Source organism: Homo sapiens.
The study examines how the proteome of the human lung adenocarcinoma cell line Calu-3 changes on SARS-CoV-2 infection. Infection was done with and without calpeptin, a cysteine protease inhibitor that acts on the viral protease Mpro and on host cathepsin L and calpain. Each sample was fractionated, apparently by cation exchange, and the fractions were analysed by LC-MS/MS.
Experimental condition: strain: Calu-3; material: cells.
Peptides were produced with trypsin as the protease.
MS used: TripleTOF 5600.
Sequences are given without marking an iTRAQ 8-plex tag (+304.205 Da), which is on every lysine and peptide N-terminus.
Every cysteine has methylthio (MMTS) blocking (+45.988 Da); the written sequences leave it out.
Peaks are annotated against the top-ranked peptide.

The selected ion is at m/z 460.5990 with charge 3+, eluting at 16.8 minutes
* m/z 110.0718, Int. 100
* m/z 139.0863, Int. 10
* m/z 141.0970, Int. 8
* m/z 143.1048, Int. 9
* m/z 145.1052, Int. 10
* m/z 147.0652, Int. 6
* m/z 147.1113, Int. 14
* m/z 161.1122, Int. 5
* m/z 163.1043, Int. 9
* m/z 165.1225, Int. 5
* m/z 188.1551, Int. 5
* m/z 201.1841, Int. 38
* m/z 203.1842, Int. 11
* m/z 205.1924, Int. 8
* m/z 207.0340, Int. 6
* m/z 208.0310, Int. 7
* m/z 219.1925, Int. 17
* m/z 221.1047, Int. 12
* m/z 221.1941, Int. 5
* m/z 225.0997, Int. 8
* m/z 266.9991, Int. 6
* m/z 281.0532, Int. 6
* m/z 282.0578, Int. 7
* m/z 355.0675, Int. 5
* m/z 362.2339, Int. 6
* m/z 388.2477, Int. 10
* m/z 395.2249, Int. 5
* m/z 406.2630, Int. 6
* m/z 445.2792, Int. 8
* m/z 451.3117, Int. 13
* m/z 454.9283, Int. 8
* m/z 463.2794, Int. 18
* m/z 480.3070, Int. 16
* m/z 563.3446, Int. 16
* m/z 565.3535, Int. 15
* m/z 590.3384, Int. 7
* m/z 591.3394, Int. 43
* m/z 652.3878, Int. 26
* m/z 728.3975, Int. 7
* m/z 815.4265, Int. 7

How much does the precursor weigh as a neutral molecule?
By the relation M = (m/z − 1.00728) × 3, M is 1378.775 Da.

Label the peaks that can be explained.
{"y1 +K": 451.31, "y2 +N": 565.35, "y3 +S": 652.39, "y4²⁺ +H": 395.22, "b1 +T": 406.26, "b2 +G": 463.28, "b3 +Q": 591.34, "b4 +H": 728.40, "b5 +S": 815.43, "b2-H2O": 445.28, "a3": 563.34, "precursor-NH3³⁺": 454.93, "immonium H": 110.07}

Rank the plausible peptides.
TGQHSNK
Confidence in the match: 99%
Other contenders: n/a

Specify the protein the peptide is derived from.
ATPase family AAA domain-containing protein 3A (ATAD3A, Q9NVI7), residues 440 to 446 (other genes whose proteins hold it: 1).

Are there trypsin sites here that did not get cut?
There are none.

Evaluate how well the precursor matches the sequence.
Theory gives m/z 460.5999; the error is then -1.9 ppm.